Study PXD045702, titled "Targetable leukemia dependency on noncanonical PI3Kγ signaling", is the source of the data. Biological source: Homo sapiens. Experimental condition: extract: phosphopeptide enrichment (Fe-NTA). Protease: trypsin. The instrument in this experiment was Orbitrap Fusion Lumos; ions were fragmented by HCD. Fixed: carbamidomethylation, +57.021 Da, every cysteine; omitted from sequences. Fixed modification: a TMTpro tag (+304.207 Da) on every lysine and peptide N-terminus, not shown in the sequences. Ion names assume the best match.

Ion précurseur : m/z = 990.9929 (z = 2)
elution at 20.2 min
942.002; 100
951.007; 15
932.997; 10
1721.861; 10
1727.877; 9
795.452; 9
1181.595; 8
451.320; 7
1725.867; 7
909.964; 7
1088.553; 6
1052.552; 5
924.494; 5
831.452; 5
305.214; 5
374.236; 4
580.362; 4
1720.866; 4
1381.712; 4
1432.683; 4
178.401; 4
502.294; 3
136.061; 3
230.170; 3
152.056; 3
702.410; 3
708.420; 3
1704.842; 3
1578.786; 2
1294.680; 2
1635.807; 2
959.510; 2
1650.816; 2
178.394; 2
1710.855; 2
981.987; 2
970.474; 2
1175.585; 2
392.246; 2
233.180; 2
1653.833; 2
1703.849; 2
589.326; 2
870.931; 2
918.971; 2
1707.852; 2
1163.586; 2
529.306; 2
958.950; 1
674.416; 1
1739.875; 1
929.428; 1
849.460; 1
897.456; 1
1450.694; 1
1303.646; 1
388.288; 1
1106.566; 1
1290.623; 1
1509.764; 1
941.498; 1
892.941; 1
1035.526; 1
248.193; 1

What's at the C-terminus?
The residue is lysine (K).

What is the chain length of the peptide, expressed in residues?
It has 11 residues.

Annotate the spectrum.
451.320 -> y1 +K | 580.362 -> y2 +E | 708.420 -> y3 +Q | 795.452 -> y4 +S | 924.494 -> y5 +E | 1052.552 -> y6 +Q | 1181.595 -> y7 +E | 1294.680 -> y8 +I | 1381.712 -> y9 +S | 1509.764 -> y10 +Q | 929.428 -> b5 | 1035.526 -> y6-NH3 | 1163.586 -> y7-H2O | 502.294 -> b2-H3PO4 | 589.326 -> b3-H3PO4 | 702.410 -> b4-H3PO4 | 831.452 -> b5-H3PO4 | 959.510 -> b6-H3PO4 | 1088.553 -> b7-H3PO4 | 1175.585 -> b8-H3PO4 | 1303.646 -> b9-H3PO4 | 1432.683 -> b10-H3PO4 | 942.002 -> precursor-H3PO4 2+ | 981.987 -> precursor-H2O 2+ | 305.214 -> tag ion

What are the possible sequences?
S(+79.97)QSIEQESQEK
ID confidence: high
Other possibilities: SQS(+79.97)IEQESQEK (very low)